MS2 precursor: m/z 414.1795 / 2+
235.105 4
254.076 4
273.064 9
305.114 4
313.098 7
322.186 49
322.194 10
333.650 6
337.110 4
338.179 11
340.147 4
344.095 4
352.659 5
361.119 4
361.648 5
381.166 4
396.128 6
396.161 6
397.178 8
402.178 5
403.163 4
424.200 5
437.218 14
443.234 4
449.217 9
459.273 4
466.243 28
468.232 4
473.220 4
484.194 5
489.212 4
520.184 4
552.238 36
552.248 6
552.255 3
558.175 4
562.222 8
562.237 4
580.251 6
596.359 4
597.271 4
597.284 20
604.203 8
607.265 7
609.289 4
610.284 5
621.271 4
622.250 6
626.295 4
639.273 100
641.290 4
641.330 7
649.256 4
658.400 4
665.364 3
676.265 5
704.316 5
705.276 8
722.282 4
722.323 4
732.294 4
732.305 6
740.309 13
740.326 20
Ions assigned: y2 at 322.186, y3 at 437.218, y4 at 552.238, y5-H2O at 621.271, y5-NH3 at 622.250, y5 at 639.273, y6-H2O at 722.323, y6 at 740.326
Best candidate: STSDDFR
Confidence in the match: confident, 99%
PTMs: none
Chemical formula: C33H50N10O15
Intensity explained: 41%
Bond coverage: 5 of 6
Protein: Transcription regulator TrmB N-terminal domain-containing protein (NEF87_001274, A0ABY6HQY6)
Residues: 711-717
Residues the ladder does not order: F6-R7

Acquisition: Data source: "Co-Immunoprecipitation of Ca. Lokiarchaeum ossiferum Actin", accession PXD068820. Sample from Candidatus Lokiarchaeum ossiferum. The sample: material: formaldehyde-crosslinked cell lysate; treatment: anti-Lokiactin antibody pull-down; extract: immunoprecipitation, on-bead digest. Proteins were subjected to digestion with trypsin. What were the spectra measured on? timsTOF HT.